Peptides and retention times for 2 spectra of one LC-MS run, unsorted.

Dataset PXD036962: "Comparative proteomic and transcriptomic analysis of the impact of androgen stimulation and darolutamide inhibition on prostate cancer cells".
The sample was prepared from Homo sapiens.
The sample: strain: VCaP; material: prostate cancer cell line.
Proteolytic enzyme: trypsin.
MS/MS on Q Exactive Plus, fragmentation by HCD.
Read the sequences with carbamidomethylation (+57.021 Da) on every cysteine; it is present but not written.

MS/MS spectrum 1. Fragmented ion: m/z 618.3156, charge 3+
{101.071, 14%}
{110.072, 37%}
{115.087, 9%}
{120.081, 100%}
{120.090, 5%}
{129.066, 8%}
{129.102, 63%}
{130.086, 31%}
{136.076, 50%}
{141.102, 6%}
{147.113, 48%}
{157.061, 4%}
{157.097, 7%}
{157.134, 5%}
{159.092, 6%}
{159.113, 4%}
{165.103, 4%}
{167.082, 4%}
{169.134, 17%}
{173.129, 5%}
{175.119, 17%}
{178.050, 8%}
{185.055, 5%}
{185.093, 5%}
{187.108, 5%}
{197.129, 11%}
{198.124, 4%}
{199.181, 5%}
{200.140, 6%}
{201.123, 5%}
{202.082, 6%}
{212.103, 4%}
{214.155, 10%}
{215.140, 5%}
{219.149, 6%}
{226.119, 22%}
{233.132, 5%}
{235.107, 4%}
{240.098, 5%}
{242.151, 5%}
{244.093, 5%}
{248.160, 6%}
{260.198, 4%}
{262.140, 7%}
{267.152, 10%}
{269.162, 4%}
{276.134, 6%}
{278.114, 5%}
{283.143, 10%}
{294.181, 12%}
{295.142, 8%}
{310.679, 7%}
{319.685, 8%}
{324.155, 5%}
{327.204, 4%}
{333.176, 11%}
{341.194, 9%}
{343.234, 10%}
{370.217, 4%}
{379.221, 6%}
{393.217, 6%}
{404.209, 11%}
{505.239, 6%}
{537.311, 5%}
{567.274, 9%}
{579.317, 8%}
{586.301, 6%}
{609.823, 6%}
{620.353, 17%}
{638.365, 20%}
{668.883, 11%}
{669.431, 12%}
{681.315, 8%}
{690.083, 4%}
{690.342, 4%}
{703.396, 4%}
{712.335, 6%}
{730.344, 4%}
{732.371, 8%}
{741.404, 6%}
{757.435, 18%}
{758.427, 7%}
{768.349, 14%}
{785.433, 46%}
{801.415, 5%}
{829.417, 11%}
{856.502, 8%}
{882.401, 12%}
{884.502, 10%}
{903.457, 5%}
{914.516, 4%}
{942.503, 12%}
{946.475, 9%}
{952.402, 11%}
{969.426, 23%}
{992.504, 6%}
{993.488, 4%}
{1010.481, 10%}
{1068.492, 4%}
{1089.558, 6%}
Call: PSRPVTFVSNSNYAADK
Match confidence: fairly high
Interpreted peaks:
120.081,imm. F
129.102,y1-18
130.086,y1-17
136.076,imm. Y
147.113,y1
157.097,a2
159.113,internal-VS-28
167.082,b2-18
169.134,internal-PV-28
173.129,internal-VT-28
185.093,b2
187.108,internal-VS
197.129,internal-PV
201.123,internal-VT
202.082,internal-SN
235.107,internal-YA
262.140,y2
269.162,b5^2+
278.114,internal-NY
310.679,b6-18^2+
319.685,b6^2+
333.176,y3
341.194,b3
393.217,b7^2+
404.209,y4
537.311,b5
567.274,y5
620.353,b6-18
638.365,b6
681.315,y6
757.435,a7
768.349,y7
785.433,b7
856.502,a8
882.401,y8
884.502,b8
952.402,y9-17
969.426,y9
1068.492,y10
tR = 41.2 min

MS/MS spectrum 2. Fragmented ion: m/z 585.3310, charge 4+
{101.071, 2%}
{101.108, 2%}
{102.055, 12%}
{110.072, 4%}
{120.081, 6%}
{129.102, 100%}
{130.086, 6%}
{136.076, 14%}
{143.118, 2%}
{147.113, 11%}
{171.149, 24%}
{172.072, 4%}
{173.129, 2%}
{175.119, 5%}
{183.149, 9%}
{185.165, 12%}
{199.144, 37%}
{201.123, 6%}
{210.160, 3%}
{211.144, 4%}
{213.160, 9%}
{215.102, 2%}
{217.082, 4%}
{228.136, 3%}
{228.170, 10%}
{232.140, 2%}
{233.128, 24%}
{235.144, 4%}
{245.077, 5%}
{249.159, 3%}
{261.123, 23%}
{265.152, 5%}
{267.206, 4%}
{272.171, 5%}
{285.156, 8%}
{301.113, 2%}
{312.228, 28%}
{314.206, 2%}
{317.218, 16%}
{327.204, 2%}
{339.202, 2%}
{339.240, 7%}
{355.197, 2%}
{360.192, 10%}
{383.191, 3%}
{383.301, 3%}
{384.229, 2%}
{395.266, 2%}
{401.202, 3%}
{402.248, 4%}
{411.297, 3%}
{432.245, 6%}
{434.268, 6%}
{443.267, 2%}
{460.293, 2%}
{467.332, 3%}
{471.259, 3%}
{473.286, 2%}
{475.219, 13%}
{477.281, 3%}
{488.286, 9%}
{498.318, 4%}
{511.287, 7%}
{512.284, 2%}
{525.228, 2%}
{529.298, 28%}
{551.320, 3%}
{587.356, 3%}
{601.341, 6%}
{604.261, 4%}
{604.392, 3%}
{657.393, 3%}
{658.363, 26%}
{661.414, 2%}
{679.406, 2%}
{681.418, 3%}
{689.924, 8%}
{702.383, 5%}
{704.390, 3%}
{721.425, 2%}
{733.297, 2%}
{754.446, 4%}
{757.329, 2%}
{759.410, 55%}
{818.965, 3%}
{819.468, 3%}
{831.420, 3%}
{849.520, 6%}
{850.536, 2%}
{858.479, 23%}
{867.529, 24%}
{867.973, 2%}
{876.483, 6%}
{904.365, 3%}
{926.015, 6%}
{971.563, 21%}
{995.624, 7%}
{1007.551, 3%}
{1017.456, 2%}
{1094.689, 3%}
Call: KVPYVDEEGNLVKPLKPN(deam)GIK
Match confidence: high
Interpreted peaks:
101.108,a1
102.055,imm. E
129.102,y1-18
130.086,y1-17
136.076,imm. Y
147.113,y1
210.160,b2-18
211.144,b2-17
228.170,b2
265.152,y5^2+
285.156,internal-GNL
301.113,internal-EGN
317.218,y3
327.204,internal-NLV
339.240,internal-KPL
360.192,internal-VPY
383.191,internal-PN(deam)GI
432.245,y4
434.268,y8^2+
460.293,a4
467.332,internal-KPLK
471.259,b4-17
475.219,internal-PYVD
488.286,b4
498.318,y9^2+
529.298,y5
551.320,internal-PLKPN(deam)
587.356,b5
604.261,internal-PYVDE
604.392,y11^2+
657.393,y6
661.414,y12^2+
689.924,y13^2+
702.383,b6
704.390,y19^3+
754.446,y14^2+
818.965,y15^2+
819.468,y15^2+ isotope
831.420,b7
867.529,y8
867.973,y16-17^2+
876.483,y16^2+
926.015,y17^2+
995.624,y9
1007.551,y18^2+
1094.689,y10
tR = 53.5 min